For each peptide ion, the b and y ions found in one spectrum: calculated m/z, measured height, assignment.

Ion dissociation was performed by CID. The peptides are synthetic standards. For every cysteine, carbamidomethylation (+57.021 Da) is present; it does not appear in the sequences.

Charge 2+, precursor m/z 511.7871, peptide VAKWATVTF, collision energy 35
166.086/27 <y1>, 171.113/7 <b2>, 243.147/1 <b4^2+>, 267.134/92 <y2>, 299.208/7 <b3>
329.190/6 <b6^2+>, 366.202/10 <y3>, 378.724/2 <b7^2+>, 426.734/1 <y7^2+>, 429.248/40 <b8^2+>
462.253/2 <y8^2+>, 467.250/39 <y4>, 485.287/8 <b4>, 538.287/5 <y5>, 556.324/58 <b5>
657.372/22 <b6>, 724.366/16 <y6>, 756.440/100 <b7>, 852.461/38 <y7>, 857.488/48 <b8>
923.499/6 <y8>

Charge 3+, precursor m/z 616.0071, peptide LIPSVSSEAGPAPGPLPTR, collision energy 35
175.119/1 <y1>, 187.113/2 <y3^2+>, 227.175/9 <b2>, 276.167/1 <y2>, 292.182/7 <y5^2+>
324.228/1 <b3>, 369.219/71 <y7^2+>, 373.219/13 <y3>, 404.737/1 <y8^2+>, 411.260/3 <b4>
453.264/16 <y9^2+>, 481.775/16 <y10^2+>, 486.303/3 <y4>, 510.329/15 <b5>, 517.293/11 <y11^2+>
581.814/5 <y12^2+>, 583.356/18 <y5>, 597.361/26 <b6>, 625.330/4 <y13^2+>, 640.378/9 <y6>
668.846/21 <y14^2+>, 684.393/2 <b7>, 718.381/3 <y15^2+>, 737.430/100 <y7>, 808.468/3 <y8>
810.423/98 <y17^2+>, 813.435/4 <b8>, 884.472/14 <b9>, 905.520/4 <y9>, 941.494/10 <b10>
962.542/1 <y10>, 1033.579/1 <y11>, 1038.547/1 <b11>, 1109.584/24 <b12>, 1263.658/1 <b14>
1473.795/1 <b16>

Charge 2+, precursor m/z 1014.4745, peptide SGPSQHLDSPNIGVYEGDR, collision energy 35
329.146/1 <b4>, 347.167/8 <y3>, 457.204/1 <b5>, 476.210/6 <y4>, 503.733/1 <b10^2+>
560.275/1 <y10^2+>, 560.755/1 <b11^2+>, 594.263/15 <b6>, 603.791/1 <y11^2+>, 639.273/34 <y5>
645.807/1 <b13^2+>, 661.305/2 <y12^2+>, 707.347/31 <b7>, 738.342/6 <y6>, 786.376/18 <y14^2+>
795.363/58 <y7>, 822.374/63 <b8>, 850.405/1 <y15^2+>, 893.921/1 <y16^2+>, 909.406/38 <b9>
927.419/1 <b18^2+>, 1006.459/11 <b10>, 1022.490/3 <y9>, 1119.543/68 <y10>, 1120.502/35 <b11>
1206.575/100 <y11>, 1233.586/34 <b12>, 1290.607/4 <b13>, 1321.602/64 <y12>, 1389.676/21 <b14>
1552.739/7 <b15>, 1571.745/19 <y14>, 1681.782/10 <b16>, 1699.803/1 <y15>, 1738.803/1 <b17>
1853.830/14 <b18>

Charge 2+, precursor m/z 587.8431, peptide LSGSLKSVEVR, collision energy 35
175.119/10 <y1>, 201.123/5 <b2>, 258.145/5 <b3>, 274.187/100 <y2>, 295.169/1 <y5^2+>
337.198/1 <b7^2+>, 345.177/9 <b4>, 359.216/2 <y6^2+>, 403.230/20 <y3>, 415.758/7 <y7^2+>
458.261/10 <b5>, 459.274/14 <y8^2+>, 487.785/50 <y9^2+>, 500.787/4 <b10^2+>, 502.298/21 <y4>
531.301/65 <y10^2+>, 589.330/1 <y5>, 673.388/11 <b7>, 717.425/52 <y6>, 772.456/4 <b8>
830.509/16 <y7>, 901.499/78 <b9>, 917.541/4 <y8>, 974.563/9 <y9>, 1000.567/7 <b10>
1061.595/2 <y10>

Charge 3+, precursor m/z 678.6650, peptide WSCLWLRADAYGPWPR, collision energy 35
272.172/8 <y2>, 274.119/7 <b2>, 278.156/7 <y4^2+>, 306.666/5 <y5^2+>, 388.198/10 <y6^2+>
434.149/6 <b3>, 458.251/7 <y3>, 481.230/1 <y8^2+>, 501.753/10 <b7^2+>, 516.749/2 <y9^2+>
537.271/8 <b8^2+>, 547.233/14 <b4>, 555.304/45 <y4>, 594.785/48 <b9^2+>, 594.799/48 <y10^2+>
612.325/54 <y5>, 630.303/22 <b10^2+>, 651.341/54 <y11^2+>, 711.835/24 <b11^2+>, 733.313/4 <b5>
740.346/20 <b12^2+>, 744.381/45 <y12^2+>, 775.389/30 <y6>, 788.872/2 <b13^2+>, 800.923/43 <y13^2+>
846.397/26 <b6>, 846.426/26 <y7>, 880.938/100 <y14^2+>, 881.912/17 <b14^2+>, 924.454/40 <y15^2+>
961.453/10 <y8>, 1002.498/1 <b7>, 1032.490/7 <y9>, 1073.535/4 <b8>, 1188.562/1 <b9>
1188.591/1 <y10>, 1259.599/5 <b10>, 1301.675/1 <y11>, 1422.662/1 <b11>, 1479.684/1 <b12>

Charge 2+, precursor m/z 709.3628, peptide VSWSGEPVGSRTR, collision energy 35
276.167/11 <y2>, 338.198/1 <y6^2+>, 373.187/6 <b3>, 386.725/73 <y7^2+>, 432.268/9 <y3>
451.246/5 <y8^2+>, 460.219/18 <b4>, 479.757/15 <y9^2+>, 517.241/6 <b5>, 519.300/8 <y4>
523.273/26 <y10^2+>, 571.783/5 <b11^2+>, 576.321/22 <y5>, 616.313/66 <y11^2+>, 622.307/7 <b12^2+>
646.283/11 <b6>, 659.829/27 <y12^2+>, 675.390/5 <y6>, 743.336/3 <b7>, 772.442/100 <y7>
842.404/5 <b8>, 899.426/5 <b9>, 901.485/2 <y8>, 958.506/13 <y9>, 986.458/4 <b10>
1045.538/11 <y10>, 1142.559/13 <b11>, 1231.618/2 <y11>, 1243.607/17 <b12>

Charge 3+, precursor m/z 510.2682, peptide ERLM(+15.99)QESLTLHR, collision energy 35
156.593/2 <y2^2+>, 175.119/13 <y1>, 200.121/1 <b3^2+>, 213.135/4 <y3^2+>, 263.658/14 <y4^2+>
273.639/2 <b4^2+>, 286.151/4 <b2>, 312.178/25 <y2>, 320.200/11 <y5^2+>, 337.668/3 <b5^2+>
363.716/20 <y6^2+>, 399.235/4 <b3>, 402.189/7 <b6^2+>, 425.262/42 <y3>, 428.238/13 <y7^2+>
445.705/21 <b7^2+>, 492.267/28 <y8^2+>, 502.247/23 <b8^2+>, 526.310/100 <y4>, 546.270/17 <b4>
552.771/14 <b9^2+>, 565.785/1 <y9^2+>, 609.313/1 <b10^2+>, 622.327/6 <y10^2+>, 639.394/34 <y5>
674.329/14 <b5>, 677.843/17 <b11^2+>, 700.377/3 <y11^2+>, 726.426/41 <y6>, 803.372/15 <b6>
855.468/6 <y7>, 890.404/15 <b7>, 983.527/1 <y8>, 1003.488/6 <b8>, 1104.535/1 <b9>
1217.620/2 <b10>

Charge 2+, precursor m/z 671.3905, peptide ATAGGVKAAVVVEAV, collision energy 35
189.123/1 <y2>, 244.129/1 <b3>, 293.171/1 <b7^2+>, 301.151/1 <b4>, 318.166/4 <y3>
358.172/1 <b5>, 413.743/1 <b10^2+>, 417.234/4 <y4>, 443.274/1 <y9^2+>, 457.241/2 <b6>
463.277/8 <b11^2+>, 492.808/1 <y10^2+>, 512.811/11 <b12^2+>, 516.303/4 <y5>, 521.319/1 <y11^2+>
549.830/1 <y12^2+>, 577.332/69 <b13^2+>, 585.336/2 <b7>, 585.348/2 <y13^2+>, 612.851/100 <b14^2+>
615.371/3 <y6>, 656.373/1 <b8>, 686.408/1 <y7>, 727.410/4 <b9>, 757.445/1 <y8>
826.478/12 <b10>, 885.540/1 <y9>, 925.547/19 <b11>, 984.609/1 <y10>, 1024.615/18 <b12>
1041.630/1 <y11>, 1098.652/1 <y12>, 1153.658/3 <b13>, 1169.689/1 <y13>, 1224.695/1 <b14>

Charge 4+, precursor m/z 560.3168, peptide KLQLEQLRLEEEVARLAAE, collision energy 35
185.626/1 <b3^2+>, 219.098/17 <y2>, 242.168/1 <b4^2+>, 242.186/1 <b2>, 280.164/1 <y5^2+>
290.135/1 <y3>, 306.689/1 <b5^2+>, 337.210/1 <b8^3+>, 370.245/1 <b3>, 370.719/1 <b6^2+>
403.219/2 <y4>, 429.738/1 <y8^2+>, 462.584/1 <y12^3+>, 483.329/2 <b4>, 500.279/1 <y13^3+>
505.311/2 <b8^2+>, 560.649/1 <b14^3+>, 615.322/1 <y11^2+>, 623.674/1 <y16^3+>, 626.375/3 <b10^2+>
630.357/20 <y6>, 674.057/74 <b17^3+>, 690.896/12 <b11^2+>, 697.736/100 <b18^3+>, 729.425/5 <y7>
740.430/1 <b6>, 749.915/1 <y13^2+>, 755.417/41 <b12^2+>, 804.951/6 <b13^2+>, 813.944/1 <y14^2+>
840.470/1 <b14^2+>, 853.514/1 <b7>, 858.468/1 <y8>, 878.465/1 <y15^2+>, 918.521/1 <b15^2+>
987.511/1 <y9>, 1009.615/1 <b8>, 1010.581/1 <b17^2+>, 1122.699/1 <b9>, 1251.742/1 <b10>

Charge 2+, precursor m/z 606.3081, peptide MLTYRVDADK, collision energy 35
245.132/9 <b2>, 262.140/10 <y2>, 333.176/50 <b5^2+>, 333.177/50 <y3>, 346.180/5 <b3>
433.722/3 <y7^2+>, 448.204/6 <y4>, 475.742/4 <b8^2+>, 484.246/21 <y8^2+>, 509.243/1 <b4>
533.255/2 <b9^2+>, 540.788/15 <y9^2+>, 547.272/6 <y5>, 665.344/9 <b5>, 703.373/6 <y6>
764.412/5 <b6>, 866.437/13 <y7>, 879.439/100 <b7>, 950.476/31 <b8>, 967.484/46 <y8>
1065.503/60 <b9>, 1080.568/7 <y9>

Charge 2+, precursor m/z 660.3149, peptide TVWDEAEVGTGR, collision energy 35
201.123/5 <b2>, 232.140/4 <y2>, 333.188/7 <y3>, 345.182/1 <y7^2+>, 387.203/4 <b3>
390.210/39 <y4>, 467.217/1 <y9^2+>, 489.278/24 <y5>, 502.230/6 <b4>, 560.257/100 <y10^2+>
609.791/3 <y11^2+>, 618.321/21 <y6>, 631.272/11 <b5>, 689.358/17 <y7>, 702.309/6 <b6>
818.400/11 <y8>, 831.352/11 <b7>, 930.420/15 <b8>, 933.427/12 <y9>, 987.442/4 <b9>
1088.490/3 <b10>, 1119.506/32 <y10>, 1145.511/2 <b11>

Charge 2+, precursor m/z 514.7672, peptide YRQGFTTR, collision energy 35
175.119/28 <y1>, 253.130/1 <b4^2+>, 276.167/7 <y2>, 291.156/1 <y5^2+>, 320.172/39 <b2>
355.185/3 <y6^2+>, 377.188/12 <b6^2+>, 377.214/12 <y3>, 427.711/3 <b7^2+>, 433.236/13 <y7^2+>
448.230/9 <b3>, 524.283/9 <y4>, 581.304/48 <y5>, 652.320/25 <b5>, 709.363/100 <y6>
753.368/21 <b6>, 854.416/34 <b7>, 865.464/1 <y7>